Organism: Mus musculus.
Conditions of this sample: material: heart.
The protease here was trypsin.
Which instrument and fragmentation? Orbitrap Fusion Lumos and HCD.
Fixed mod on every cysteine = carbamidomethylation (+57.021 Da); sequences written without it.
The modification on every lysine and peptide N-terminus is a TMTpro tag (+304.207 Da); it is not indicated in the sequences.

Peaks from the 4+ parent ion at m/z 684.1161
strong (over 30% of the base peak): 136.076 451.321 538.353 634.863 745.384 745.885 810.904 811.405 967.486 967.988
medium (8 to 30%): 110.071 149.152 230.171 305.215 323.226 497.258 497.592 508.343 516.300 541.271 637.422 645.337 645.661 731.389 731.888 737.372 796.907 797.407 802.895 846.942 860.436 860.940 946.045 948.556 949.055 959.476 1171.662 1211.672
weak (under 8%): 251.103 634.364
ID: RLRGEDEEAEMVVDYVSK - 99%
Formula: C105[13C]14H195N27[15N]4O39S; Calculated monoisotopic mass: 2732.4300 Da; Error: +1.9 ppm; Share of listed intensity explained: 59%; Cleavages seen: 9 of 17; Source protein: Mitochondrial 10-formyltetrahydrofolate dehydrogenase (Aldh1l2, Q8K009); Location: 415-432; Species: Mus musculus; Precursor neutral mass: 2732.435 Da; Stretches of unproven order: R1-D6, A9-E10, V13-D14
Peaks accounted for:
136.076 imm. Y
305.215 cleaved tag
451.321 y1
497.258 b10^3
497.592 b10^3 iso1
516.300 b6^2
538.353 y2
637.422 y3
645.337 b8^2
745.384 b10^2
745.885 b10^2 iso1
810.904 b11^2
811.405 b11^2 iso1
860.436 b12^2
860.940 b12^2 iso1
967.486 b14^2